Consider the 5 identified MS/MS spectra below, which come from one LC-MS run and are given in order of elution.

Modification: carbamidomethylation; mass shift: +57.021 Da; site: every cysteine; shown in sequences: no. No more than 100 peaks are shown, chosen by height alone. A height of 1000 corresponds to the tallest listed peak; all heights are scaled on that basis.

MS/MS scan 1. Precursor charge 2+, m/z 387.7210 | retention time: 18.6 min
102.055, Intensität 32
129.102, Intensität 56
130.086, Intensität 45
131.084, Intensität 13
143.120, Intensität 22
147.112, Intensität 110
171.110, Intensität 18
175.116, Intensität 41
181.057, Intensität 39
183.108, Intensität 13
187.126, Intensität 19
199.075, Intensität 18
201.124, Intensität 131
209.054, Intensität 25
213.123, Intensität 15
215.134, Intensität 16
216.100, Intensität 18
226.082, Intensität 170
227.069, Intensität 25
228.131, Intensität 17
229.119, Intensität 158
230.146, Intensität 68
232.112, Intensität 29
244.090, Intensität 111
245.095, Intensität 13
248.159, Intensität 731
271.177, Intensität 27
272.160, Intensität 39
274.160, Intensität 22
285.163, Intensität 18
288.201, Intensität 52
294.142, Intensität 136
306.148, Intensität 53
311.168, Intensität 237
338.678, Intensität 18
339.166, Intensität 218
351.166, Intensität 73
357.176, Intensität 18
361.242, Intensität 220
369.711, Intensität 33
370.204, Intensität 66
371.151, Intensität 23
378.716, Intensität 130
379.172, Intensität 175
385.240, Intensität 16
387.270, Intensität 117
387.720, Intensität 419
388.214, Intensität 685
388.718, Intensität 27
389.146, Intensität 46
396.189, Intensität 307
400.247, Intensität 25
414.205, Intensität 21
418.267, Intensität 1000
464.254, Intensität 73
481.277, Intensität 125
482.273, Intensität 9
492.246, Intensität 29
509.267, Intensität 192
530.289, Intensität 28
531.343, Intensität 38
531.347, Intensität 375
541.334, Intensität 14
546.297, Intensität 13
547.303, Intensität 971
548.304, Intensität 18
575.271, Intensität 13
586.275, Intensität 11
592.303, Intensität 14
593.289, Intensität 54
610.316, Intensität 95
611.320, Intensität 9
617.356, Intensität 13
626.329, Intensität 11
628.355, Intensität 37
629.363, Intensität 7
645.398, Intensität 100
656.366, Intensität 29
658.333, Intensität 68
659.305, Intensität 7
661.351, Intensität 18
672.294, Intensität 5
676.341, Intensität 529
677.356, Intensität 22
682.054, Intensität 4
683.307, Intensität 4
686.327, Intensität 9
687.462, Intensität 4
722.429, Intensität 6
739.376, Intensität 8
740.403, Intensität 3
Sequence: ENLGITK, probability 0.99
Fragment annotation:
102.055,a1
129.102,y1-H2O
130.086,y1-NH3
147.112,y1
201.124,y4-NH3 2+
216.100,a2
226.082,b2-H2O
227.069,b2-NH3
228.131,internal NL
230.146,y2-H2O
244.090,b2
245.095,b2 isotope
248.159,y2
272.160,internal GIT
339.166,b3-H2O
357.176,b3
361.242,y3
378.716,p-H2O 2+
385.240,internal LGIT
387.720,p 2+
396.189,b4-H2O
400.247,y4-H2O
418.267,y4
509.267,b5-H2O
531.347,y5
610.316,b6-H2O
611.320,b6-H2O isotope
628.355,y6-NH3
629.363,y6-NH3 isotope
645.398,y6

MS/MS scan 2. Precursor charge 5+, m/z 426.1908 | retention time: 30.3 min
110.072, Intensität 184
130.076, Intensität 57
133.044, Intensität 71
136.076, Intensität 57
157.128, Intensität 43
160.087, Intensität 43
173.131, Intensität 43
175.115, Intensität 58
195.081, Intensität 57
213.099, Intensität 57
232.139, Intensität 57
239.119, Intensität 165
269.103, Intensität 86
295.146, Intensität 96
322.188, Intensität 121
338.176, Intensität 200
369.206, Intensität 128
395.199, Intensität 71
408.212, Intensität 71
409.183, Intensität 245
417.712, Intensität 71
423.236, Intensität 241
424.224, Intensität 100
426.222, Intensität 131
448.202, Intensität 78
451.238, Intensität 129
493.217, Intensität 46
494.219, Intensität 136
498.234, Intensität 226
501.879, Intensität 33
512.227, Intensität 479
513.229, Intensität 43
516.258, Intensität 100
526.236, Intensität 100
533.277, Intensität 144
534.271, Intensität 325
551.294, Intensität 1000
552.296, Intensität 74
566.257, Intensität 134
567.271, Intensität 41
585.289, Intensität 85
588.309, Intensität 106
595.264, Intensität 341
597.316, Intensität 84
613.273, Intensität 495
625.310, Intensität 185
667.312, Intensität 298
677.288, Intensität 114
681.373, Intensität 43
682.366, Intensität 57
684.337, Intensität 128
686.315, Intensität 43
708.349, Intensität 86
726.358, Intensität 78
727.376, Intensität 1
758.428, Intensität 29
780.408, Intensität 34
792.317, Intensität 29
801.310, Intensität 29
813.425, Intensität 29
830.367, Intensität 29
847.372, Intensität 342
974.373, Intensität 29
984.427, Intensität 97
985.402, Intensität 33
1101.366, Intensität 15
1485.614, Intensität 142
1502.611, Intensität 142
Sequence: MHSVGICGSDVHYWEHGR, probability 0.99
Fragment annotation:
110.072,immonium H
133.044,immonium C(cam)
136.076,immonium Y
175.115,y1
232.139,y2
269.103,b2
369.206,y3
448.202,y11 3+
494.219,b5-H2O
498.234,y4
512.227,b5
513.229,b5 isotope
597.316,a6
625.310,b6
830.367,y6-NH3
847.372,y6
984.427,y7
1485.614,y12-NH3
1502.611,y12

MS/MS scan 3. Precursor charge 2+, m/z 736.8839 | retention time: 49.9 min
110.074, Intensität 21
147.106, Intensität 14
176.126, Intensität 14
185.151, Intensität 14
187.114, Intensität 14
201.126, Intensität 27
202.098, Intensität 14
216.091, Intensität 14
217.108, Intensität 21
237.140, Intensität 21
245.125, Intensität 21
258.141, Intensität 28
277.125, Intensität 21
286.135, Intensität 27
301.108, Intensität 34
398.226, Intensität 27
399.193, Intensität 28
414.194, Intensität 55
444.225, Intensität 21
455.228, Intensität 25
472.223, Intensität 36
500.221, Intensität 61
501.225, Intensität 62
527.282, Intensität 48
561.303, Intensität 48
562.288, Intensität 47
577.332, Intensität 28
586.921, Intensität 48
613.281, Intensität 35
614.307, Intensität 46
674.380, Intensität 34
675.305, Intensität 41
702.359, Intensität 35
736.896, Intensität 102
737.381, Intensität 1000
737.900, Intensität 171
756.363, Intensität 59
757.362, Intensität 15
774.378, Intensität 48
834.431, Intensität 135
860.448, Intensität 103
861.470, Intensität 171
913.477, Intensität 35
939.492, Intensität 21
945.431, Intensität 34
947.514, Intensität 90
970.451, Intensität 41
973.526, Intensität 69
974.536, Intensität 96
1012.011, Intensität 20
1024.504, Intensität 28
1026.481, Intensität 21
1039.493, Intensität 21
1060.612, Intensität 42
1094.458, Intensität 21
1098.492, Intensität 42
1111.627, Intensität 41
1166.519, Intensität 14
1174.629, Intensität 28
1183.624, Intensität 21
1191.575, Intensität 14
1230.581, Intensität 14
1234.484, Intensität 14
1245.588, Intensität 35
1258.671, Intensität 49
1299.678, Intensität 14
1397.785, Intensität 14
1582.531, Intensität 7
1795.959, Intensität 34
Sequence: SQFHIWIGLTDR, probability 0.90
Fragment annotation:
110.074,immonium H
500.221,b4
561.303,y5
674.380,y6
860.448,y7
973.526,y8
1183.624,b10

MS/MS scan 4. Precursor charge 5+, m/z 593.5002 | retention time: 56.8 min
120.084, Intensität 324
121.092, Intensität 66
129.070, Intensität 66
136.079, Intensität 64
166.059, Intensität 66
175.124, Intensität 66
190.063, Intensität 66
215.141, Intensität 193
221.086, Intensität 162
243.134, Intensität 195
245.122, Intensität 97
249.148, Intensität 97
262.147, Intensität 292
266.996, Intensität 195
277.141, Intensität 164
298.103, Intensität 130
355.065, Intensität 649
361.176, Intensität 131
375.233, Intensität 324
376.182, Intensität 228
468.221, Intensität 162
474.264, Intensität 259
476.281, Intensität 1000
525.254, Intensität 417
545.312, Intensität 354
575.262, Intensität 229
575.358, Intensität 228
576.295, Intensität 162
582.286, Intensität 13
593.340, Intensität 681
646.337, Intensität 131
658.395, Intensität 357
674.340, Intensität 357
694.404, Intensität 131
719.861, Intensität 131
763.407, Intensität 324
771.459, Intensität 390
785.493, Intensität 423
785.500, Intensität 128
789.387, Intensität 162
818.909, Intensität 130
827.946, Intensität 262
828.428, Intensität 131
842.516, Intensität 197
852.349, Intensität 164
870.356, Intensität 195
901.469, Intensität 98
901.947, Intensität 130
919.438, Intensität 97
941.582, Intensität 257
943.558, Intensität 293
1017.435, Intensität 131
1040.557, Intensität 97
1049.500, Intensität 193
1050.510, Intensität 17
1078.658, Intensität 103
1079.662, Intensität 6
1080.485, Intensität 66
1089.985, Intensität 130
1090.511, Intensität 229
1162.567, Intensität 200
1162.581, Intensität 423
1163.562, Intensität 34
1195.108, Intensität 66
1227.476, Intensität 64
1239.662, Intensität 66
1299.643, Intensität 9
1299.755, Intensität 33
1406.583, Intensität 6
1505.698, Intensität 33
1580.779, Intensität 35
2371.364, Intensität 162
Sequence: THHQAVNFNIFEGMVCHGVPLVTISR, probability 0.99
Fragment annotation:
120.084,immonium F
215.141,internal TI
245.122,y2-NH3
262.147,y2
375.233,y3
468.221,b8 2+
476.281,y4
525.254,b9 2+
575.262,b5
575.358,y5
674.340,b6
719.861,b12 2+
763.407,y14 2+
785.493,y7
818.909,y15-H2O 2+
901.469,y16 2+
941.582,y9
1049.500,b9
1050.510,b9 isotope
1078.658,y10
1079.662,y10 isotope
1089.985,b19 2+
1162.581,b10
1195.108,y21 2+

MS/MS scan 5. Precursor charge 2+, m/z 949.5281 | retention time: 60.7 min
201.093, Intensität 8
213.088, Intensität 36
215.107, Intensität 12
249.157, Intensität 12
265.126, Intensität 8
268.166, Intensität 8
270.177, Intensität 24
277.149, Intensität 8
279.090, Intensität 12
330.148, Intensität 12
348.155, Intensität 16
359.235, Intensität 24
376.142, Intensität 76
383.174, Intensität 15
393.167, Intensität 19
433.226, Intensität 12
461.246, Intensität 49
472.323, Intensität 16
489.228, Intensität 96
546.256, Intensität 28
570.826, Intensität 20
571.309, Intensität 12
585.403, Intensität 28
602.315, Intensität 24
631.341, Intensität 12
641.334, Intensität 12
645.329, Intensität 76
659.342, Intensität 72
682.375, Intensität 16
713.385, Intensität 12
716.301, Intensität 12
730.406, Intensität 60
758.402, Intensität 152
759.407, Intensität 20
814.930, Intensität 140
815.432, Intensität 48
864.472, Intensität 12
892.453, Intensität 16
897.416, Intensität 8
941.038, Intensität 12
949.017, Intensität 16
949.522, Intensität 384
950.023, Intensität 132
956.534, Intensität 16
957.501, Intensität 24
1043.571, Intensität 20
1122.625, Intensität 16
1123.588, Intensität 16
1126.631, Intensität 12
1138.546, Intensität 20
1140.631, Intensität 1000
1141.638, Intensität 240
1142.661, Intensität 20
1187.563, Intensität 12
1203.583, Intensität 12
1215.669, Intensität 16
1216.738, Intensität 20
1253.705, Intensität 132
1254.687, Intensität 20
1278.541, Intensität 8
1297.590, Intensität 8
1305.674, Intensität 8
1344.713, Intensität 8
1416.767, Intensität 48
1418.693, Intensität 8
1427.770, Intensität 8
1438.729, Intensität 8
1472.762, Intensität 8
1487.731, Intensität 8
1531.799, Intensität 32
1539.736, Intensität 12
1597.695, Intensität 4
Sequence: LGVPDYIPSQQDILLAR, probability 0.90
Fragment annotation:
270.177,b3
359.235,y3
472.323,y4
489.228,internal PDYI
570.826,y10 2+
585.403,y5
645.329,b6
730.406,a7
758.402,b7
759.407,b7 isotope
814.930,y14 2+
815.432,y14 2+ isotope
864.472,y15 2+
956.534,y8
1043.571,y9
1122.625,y10-H2O
1123.588,y10-NH3
1140.631,y10
1141.638,y10 isotope
1253.705,y11
1416.767,y12
1531.799,y13

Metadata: Digestion was done with trypsin.